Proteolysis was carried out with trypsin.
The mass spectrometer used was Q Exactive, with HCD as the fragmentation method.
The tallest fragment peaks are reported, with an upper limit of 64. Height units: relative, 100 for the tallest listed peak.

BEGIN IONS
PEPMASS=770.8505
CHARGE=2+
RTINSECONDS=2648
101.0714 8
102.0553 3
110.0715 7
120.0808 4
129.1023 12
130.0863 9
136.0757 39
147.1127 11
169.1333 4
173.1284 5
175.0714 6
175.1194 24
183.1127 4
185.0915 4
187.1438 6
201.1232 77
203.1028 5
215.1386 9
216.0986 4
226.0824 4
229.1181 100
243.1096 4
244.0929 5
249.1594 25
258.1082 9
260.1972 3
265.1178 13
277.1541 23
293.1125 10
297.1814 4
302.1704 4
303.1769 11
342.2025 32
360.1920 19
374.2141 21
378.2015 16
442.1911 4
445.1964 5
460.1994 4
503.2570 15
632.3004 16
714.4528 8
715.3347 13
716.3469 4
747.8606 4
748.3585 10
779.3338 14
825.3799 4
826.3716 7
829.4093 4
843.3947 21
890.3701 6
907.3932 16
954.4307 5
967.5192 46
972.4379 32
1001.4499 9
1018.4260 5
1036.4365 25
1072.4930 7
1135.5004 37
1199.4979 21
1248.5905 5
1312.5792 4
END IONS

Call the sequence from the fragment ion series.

The precursor is at m/z 770.8505, its charge is 2+, and its neutral mass is 1539.686 Da.

y-ion series, C-terminus onward, starting at 19.018 (water plus a proton):
y1 175.1194: +156.1016 = R
y2 303.1769: +128.0575 = Q
y3 374.2141: +71.0372 = A
y4 503.2570: +129.0429 = E
y5 632.3004: +129.0434 = E
y6 779.3338: +147.0334 = M(+15.99)
y7 907.3932: +128.0594 = Q
y8 1036.4365: +129.0433 = E
y9 1199.4979: +163.0614 = Y
y10 1312.5792: +113.0813 = L/I
Last y ion to whole peptide (MH+): 228.11 = a gap (could be D + L/I, or E + V, in either order)

b-ion series, N-terminus onward, starting at 1.007 (a proton):
b2 229.1181: +228.1108 = a gap (could be D + L/I, or E + V, or M + P, in either order)
b3 342.2025: +113.0844 = L/I

The steps fix [gap 228.1108]LYEQM[Oxidation]EEAQR, where a mass stands for residues that they leave open. I and L are not distinguished.

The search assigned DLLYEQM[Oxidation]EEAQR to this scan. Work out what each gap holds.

DL weighs 228.111, for the gap of 228.1108.
Peptide mass: 1539.688 Da (calculated).

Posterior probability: 99%
Fragment annotation: immonium Q = 101.0714 | immonium E = 102.0553 | immonium Y = 136.0757 | y1 = 175.1194 | a2 = 201.1232 | b2 = 229.1181 | int LY-CO = 249.1594 | int EQ = 258.1082 | int YE-CO = 265.1178 | int LY = 277.1541 | int YE = 293.1125 | y2 = 303.1769 | b3 = 342.2025 | y3 = 374.2141 | y7-H2O²⁺ = 445.1964 | y4 = 503.2570 | y5 = 632.3004 | y6-CH4SO = 715.3347 | y6 = 779.3338 | y7-CH4SO = 843.3947 | y7-NH3 = 890.3701 | y7 = 907.3932 | y8-CH4SO = 972.4379 | y8-H2O = 1018.4260 | y8 = 1036.4365 | y9-CH4SO = 1135.5004 | y9 = 1199.4979 | y10-CH4SO = 1248.5905 | y10 = 1312.5792